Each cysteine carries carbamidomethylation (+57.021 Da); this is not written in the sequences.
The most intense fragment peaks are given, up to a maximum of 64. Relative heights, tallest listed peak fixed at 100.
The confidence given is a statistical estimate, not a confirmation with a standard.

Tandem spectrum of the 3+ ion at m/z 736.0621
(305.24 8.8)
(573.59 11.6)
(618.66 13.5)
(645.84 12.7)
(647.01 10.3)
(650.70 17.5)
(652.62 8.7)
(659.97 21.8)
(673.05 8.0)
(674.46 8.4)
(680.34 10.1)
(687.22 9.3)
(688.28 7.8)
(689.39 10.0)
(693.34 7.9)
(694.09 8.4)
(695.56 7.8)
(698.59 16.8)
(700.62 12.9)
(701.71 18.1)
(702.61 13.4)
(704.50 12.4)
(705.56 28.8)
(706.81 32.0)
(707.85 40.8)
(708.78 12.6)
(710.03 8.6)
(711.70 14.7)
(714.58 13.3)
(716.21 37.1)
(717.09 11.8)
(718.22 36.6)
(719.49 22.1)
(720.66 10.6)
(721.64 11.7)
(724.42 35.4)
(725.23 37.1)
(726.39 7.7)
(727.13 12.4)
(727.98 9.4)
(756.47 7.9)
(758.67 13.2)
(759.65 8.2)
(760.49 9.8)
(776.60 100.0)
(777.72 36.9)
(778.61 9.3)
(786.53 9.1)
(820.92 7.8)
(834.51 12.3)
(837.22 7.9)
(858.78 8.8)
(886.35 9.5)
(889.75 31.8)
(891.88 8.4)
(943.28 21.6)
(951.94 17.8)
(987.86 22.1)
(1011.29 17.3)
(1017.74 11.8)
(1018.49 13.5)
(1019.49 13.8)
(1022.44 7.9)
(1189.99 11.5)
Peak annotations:
- 305.24: y3
- 618.66: y6
- 705.56: y7
- 776.60: y8
- 889.75: y9
- 725.23: y15(2+)
- 1011.29: y20(2+)
- 716.21: b14(2+)
- 951.94: b19(2+)
- 650.70: b13-H2O(2+)
- 758.67: b7 or y8-H2O
- 1017.74: y10 or b10
- 777.72: y8+i
Candidate peptides:
1) GKPNTFIGTTGDQIASSLLASK 0.90
Mods: none; Theoretical neutral mass: 2205.1641 Da; Precursor error: +0.2 ppm; Share of listed intensity explained: 35%; Bonds covered: 7 of 21; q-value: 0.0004; Precursor neutral mass: 2205.164 Da; Residues whose order the peaks leave open: G1-K2, P3-I7, G8-Q13, S17-L19, A20-K22

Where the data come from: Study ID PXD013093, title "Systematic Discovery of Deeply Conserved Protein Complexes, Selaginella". Species: Selaginella moellendorffii. Conditions of this sample: run type: fraction series; material: green tissue; extract: native protein extract, size exclusion chromatography; fraction: SEC fraction 33. The digesting enzyme was trypsin. Spectra were acquired on Orbitrap Fusion Lumos. Fragment tolerance: 0.5 m/z.